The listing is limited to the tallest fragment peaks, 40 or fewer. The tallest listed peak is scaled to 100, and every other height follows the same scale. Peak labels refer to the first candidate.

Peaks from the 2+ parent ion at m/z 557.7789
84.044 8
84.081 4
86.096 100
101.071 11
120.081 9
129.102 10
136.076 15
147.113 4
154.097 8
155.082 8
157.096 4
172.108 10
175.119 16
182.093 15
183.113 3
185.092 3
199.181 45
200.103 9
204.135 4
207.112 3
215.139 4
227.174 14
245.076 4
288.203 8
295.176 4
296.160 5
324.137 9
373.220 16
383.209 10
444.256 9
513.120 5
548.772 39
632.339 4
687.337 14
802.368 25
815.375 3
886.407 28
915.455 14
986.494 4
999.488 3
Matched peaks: 86.096 -> imm L/I; 548.772 -> precursor-H2O 2+; 802.368 -> y7; 373.220 -> y3; 175.119 -> y1; 182.093 -> b2-H2O; 915.455 -> y8; 687.337 -> y6; 101.071 -> a1; 172.108 -> a2; 444.256 -> y4; 200.103 -> b2; 84.044 -> imm E-H2O; 296.160 -> b3-NH3; 295.176 -> b3-H2O; 986.494 -> y9; 245.076 -> internal-N[Deamidated]E
Suggested sequence: QALN[Deamidated]ENAPTR
Certainty: 0.98
Other contenders: none found
Chemical formula: C45H75N15O18
Theoretical neutral mass: 1113.5415 Da
Mass error: +1.6 ppm
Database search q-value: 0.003
Protein: Phosphoglycerate kinase (pgk, P56154)
Location: 108-117
Observed mass: 1113.543 Da
Residues the ladder does not order: E5-N6, P8-T9

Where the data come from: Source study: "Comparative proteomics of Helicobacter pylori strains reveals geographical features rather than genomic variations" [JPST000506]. Experimental condition: organism: Helicobacter pylori. Enzyme: trypsin.